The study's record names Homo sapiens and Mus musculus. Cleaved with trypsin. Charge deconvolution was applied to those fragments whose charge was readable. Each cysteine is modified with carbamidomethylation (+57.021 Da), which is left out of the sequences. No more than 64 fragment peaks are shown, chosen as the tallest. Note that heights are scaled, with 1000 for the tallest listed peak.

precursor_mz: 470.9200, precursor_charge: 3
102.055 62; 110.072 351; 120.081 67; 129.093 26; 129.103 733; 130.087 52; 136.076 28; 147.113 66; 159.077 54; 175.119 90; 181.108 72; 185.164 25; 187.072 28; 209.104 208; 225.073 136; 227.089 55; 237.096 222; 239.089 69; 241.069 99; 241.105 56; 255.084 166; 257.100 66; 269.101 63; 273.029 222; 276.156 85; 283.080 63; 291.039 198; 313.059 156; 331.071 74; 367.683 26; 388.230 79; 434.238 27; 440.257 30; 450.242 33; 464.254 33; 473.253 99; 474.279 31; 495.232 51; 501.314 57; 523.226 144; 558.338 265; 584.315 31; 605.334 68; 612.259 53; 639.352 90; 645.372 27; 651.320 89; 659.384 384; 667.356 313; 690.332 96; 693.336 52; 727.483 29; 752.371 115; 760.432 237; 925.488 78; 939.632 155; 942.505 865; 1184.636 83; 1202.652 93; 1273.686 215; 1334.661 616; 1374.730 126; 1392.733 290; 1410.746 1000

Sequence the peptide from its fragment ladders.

The uncharged mass of the precursor at m/z 470.9200 (3+) is 1409.738 Da.

Beginning at water plus a proton (19.018), read the y ions from the C-terminus:
y1 175.119: +156.101 = R
y3 388.230: +213.111 = possibly G + R, or N + V (order not shown)
y4 501.314: +113.084 = L/I
y5 558.338: +57.024 = G
y6 659.384: +101.046 = T
y7 760.432: +101.048 = T
y? 1202.652: +442.220 = residues left unassigned
y? 1273.686: +71.034 = A
Going from the last y ion to the whole peptide (MH+): 137.06 = H

We read the b series from the N-terminus, starting from a proton (1.007):
b2 209.104: +208.097 = possibly A + H (order not shown)
b? 523.226: +314.122 = possibly Q + W (order not shown)
b? 651.320: +128.094 = K
b? 752.371: +101.051 = T

These steps get as far as HA[314.122]KTTGL[213.111]R, leaving the gaps open. Leu and Ile weigh the same, so both are written L.

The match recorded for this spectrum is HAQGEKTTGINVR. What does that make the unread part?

Gap 314.122 -> QGE (314.123)
Gap 213.111 -> NV (213.111)
The peptide's calculated mass is 1409.738 Da.

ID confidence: very high
Fragment ions: 175.119: y1, 388.230: y3, 501.314: y4, 558.338: y5, 659.384: y6, 760.432: y7, 1202.652: y11, 1273.686: y12, 209.104: b2, 523.226: b5, 651.320: b6, 752.371: b7, 1184.636: y11-H2O, 367.683: b7-H2O 2+, 181.108: a2, 495.232: a5, 1410.746: parent, 102.055: E immonium, 110.072: H immonium